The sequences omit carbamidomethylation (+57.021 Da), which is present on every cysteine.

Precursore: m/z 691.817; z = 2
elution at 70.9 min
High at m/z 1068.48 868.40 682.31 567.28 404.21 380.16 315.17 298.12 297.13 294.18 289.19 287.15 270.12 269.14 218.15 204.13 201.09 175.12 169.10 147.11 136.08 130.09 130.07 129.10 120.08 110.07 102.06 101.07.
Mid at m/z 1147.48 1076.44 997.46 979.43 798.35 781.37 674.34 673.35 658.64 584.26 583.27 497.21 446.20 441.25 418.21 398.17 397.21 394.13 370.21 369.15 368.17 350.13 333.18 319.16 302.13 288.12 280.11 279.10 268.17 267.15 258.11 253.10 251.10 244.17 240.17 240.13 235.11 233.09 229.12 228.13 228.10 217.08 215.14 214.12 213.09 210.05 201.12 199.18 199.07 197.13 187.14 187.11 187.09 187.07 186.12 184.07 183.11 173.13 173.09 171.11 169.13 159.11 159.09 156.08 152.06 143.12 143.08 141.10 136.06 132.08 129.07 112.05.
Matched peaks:
101.07	a1
102.06	imm E
129.10	y1-H2O
130.09	y1-NH3
136.08	imm Y
147.11	y1
159.09	imm W
201.12	y2-NH3
218.15	y2
258.11	DAA internal
287.15	a2
288.12	AES internal
289.19	y3
297.13	b2-H2O
298.12	b2-NH3
302.13	SVD internal
350.13	YDA internal
368.17	b3-H2O
369.15	b3-NH3
394.13	DYD internal
404.21	y4
497.21	b4-H2O
567.28	y5
584.26	b5-H2O
682.31	y6
781.37	y7
798.35	b7-H2O
868.40	y8
997.46	y9
1068.48	y10
1076.44	b9-H2O
1147.48	b10-H2O
Candidate: QWAESVDYDAAK [very strong, 99%]
Theoretical neutral mass: 1381.6150 Da
Share of listed intensity explained: 46%
Bonds covered: 10 of 11
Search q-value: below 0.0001
Protein match: SUMO-activating enzyme subunit uba-2 (uba-2, Q9NAN1)
Location: 238-249
Organism: Caenorhabditis elegans
Measured neutral mass: 1381.619 Da
Order taken from the database: Q1-W2

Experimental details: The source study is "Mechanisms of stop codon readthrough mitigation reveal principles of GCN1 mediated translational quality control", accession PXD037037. Species in the dataset: Caenorhabditis elegans and Homo sapiens. Enzyme used for proteolysis: trypsin. Tandem mass spectra were obtained on Q Exactive HF by means of HCD fragmentation.